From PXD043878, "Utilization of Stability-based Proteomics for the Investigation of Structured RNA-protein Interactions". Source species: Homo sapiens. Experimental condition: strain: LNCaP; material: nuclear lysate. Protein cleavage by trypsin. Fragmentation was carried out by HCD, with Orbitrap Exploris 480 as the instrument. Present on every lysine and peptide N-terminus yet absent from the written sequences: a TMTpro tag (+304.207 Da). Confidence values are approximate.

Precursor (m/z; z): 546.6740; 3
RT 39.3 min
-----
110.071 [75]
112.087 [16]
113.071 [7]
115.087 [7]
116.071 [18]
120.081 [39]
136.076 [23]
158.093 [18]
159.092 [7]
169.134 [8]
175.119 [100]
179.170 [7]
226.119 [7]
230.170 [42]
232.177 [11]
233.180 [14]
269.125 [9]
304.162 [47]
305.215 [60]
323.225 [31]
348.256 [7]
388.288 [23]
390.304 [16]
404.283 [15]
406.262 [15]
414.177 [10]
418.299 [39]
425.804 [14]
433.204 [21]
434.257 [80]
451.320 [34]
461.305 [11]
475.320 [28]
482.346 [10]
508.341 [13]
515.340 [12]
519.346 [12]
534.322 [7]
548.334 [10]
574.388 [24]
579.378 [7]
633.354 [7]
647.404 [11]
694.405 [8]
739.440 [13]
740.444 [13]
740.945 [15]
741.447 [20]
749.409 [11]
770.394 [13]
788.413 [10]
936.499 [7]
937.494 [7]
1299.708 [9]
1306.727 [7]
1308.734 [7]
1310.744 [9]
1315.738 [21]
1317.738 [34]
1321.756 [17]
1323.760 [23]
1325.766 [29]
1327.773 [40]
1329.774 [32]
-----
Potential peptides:
* LKLLEEER - 0.99
PTMs: only the fixed ones | Chemical formula: C61[13C]14H130N14[15N]4O21 | Theoretical neutral mass: 1637.0009 Da | Cleavages seen: 6 of 7 | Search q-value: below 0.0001 | Taxon: Homo sapiens | Neutral mass: 1637.000 Da
Ion assignments:
- y(1), 175.119
- cleaved tag, 305.215
- y(2), 304.162
- b(1), 418.299
- y(3), 433.204
- y(1)-NH3, 158.093
- Imm-R-NH3, 112.087
- a(1), 390.304
- b(2)++, 425.804
- y(6), 788.413
- b(3)++, 482.346